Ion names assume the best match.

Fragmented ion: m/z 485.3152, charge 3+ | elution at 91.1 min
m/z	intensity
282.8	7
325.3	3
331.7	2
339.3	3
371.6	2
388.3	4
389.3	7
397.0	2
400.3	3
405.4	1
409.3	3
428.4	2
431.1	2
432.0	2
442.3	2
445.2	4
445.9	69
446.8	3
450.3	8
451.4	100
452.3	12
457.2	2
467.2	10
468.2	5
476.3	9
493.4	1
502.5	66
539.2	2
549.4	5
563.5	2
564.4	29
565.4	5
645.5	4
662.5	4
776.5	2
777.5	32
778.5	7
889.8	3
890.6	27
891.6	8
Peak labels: 451.4 -> y1; 564.4 -> y2; 282.8 -> y2²⁺; 339.3 -> y3²⁺; 549.4 -> b2; 662.5 -> b3; 777.5 -> b4; 389.3 -> b4²⁺; 890.6 -> b5; 445.9 -> b5²⁺; 502.5 -> b6²⁺; 452.3 -> y1 isotope; 565.4 -> y2 isotope; 778.5 -> b4 isotope; 891.6 -> b5 isotope
Rank 1: (tmtpro)-MILDLLK(tmtpro)
Match confidence: 50%
Alternatives: (tmtpro)-MLLDILK(tmtpro), 50%
These differ only by I and L, which have the same mass.

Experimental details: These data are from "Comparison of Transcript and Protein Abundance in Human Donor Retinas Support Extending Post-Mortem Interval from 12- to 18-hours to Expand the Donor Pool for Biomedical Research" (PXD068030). The sample derives from Homo sapiens. Conditions of this sample: material: retina (macular punch inferior to fovea); mixed in multiplex: post-mortem interval 12 h and 18 h, 7 donors; fraction: high pH fraction 40% acetonitrile. Protein digestion was performed with trypsin. The peptide ions were fragmented by CID; the mass spectrometer was Orbitrap Eclipse. Fragment tolerance: 0.5 m/z.